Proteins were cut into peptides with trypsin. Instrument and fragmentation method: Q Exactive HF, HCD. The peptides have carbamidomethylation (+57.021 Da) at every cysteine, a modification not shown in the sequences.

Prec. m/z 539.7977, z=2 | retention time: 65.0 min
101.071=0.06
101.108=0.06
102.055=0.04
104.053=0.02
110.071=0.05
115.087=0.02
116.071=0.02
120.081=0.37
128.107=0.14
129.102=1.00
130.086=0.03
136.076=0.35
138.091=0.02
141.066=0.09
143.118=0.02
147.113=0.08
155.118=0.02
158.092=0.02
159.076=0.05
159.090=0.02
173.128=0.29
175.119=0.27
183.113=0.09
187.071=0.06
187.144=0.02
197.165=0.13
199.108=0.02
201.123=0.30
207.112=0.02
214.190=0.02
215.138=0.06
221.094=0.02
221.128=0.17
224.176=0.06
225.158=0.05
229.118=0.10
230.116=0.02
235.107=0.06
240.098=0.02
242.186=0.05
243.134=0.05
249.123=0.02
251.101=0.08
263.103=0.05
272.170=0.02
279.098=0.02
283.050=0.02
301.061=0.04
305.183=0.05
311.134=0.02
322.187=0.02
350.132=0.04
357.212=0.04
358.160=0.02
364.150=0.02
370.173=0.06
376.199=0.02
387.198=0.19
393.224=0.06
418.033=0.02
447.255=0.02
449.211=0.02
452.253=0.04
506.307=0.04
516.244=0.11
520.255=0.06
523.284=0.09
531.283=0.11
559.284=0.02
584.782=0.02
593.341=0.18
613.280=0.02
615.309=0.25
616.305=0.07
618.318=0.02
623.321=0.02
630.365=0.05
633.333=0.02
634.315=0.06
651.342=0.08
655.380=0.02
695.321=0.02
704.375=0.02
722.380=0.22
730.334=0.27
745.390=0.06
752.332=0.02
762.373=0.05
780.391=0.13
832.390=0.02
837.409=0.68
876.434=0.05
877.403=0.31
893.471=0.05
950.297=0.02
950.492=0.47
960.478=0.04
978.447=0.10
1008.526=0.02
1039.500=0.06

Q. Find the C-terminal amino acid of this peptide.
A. Arginine (R).

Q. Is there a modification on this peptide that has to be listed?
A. No modification to report.

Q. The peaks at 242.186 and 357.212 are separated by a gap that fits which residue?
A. A gap of 115.026 fits aspartate (D), residue mass 115.027.

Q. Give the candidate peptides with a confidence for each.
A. KLDESIAFR
Match confidence: 99%

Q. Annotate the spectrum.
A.
m/z 175.12: y1
m/z 322.19: y2
m/z 393.22: y3
m/z 506.31: y4
m/z 593.34: y5
m/z 722.38: y6
m/z 837.41: y7
m/z 950.49: y8
m/z 242.19: b2
m/z 357.21: b3
m/z 158.09: y1-17
m/z 376.20: y3-17
m/z 704.38: y6-18
m/z 224.18: b2-18
m/z 225.16: b2-17
m/z 101.11: a1
m/z 214.19: a2
m/z 531.28: precursor-17^2+
m/z 358.16: int(LDE)
m/z 102.06: immonium E
m/z 120.08: immonium F

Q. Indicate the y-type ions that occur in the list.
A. y1, y2, y3, y4, y5, y6, y7 and y8.

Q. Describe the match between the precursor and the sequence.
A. The mass error is -0.9 ppm, as the calculated m/z is 539.7982.

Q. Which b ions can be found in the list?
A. b2 and b3.